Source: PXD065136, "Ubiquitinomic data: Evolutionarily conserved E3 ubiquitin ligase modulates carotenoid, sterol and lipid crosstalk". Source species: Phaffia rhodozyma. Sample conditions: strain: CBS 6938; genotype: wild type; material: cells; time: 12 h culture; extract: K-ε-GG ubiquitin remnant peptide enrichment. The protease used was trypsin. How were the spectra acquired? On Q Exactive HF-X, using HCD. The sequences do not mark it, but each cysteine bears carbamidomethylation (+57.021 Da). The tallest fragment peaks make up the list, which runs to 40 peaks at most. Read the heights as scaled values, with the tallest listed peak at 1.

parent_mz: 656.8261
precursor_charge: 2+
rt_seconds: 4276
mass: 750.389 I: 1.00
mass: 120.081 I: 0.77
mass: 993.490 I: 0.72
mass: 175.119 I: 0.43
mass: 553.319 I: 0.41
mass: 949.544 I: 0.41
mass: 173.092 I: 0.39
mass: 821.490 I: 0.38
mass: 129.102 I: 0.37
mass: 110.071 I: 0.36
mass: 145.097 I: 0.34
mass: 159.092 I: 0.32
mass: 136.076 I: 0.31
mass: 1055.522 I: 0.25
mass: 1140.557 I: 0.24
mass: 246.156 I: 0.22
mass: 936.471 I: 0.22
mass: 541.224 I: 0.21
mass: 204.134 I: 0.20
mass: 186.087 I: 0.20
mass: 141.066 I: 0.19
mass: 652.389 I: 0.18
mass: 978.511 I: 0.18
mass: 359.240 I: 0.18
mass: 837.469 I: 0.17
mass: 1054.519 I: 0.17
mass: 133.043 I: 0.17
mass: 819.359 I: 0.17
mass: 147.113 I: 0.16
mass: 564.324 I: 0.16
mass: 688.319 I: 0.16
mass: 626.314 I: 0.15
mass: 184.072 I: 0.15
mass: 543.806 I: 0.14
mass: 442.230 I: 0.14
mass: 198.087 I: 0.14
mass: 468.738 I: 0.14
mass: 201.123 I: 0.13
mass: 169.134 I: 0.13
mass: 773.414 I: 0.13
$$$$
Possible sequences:
1. TAFGWGEFK(+114.04)R, near certain
Theoretical neutral mass: 1311.6360 Da
Matched intensity: 43%
Bonds covered: 6 of 9
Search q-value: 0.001
Source protein: Src homology-3 domain (A0A0F7SLA8)
Residues: 359-368
Observed mass: 1311.638 Da
Residues whose order the peaks leave open: T1-A2, G6-E7, F8-K9
Identified fragments:
mz,ion
750.389,y5
120.081,Imm-F
993.490,y7
175.119,y1
173.092,b2
145.097,a2
159.092,Imm-W
1140.557,y8
936.471,y6
564.324,y3
468.738,y6++
Another precursor seems to contribute: GGAGSGGGSCYGCGQVGHLAR/3 at m/z 655.62, with b3 186.087, y2 246.156, y3 359.240, y5 553.319, y6 652.389, y8 837.469, y10 1054.519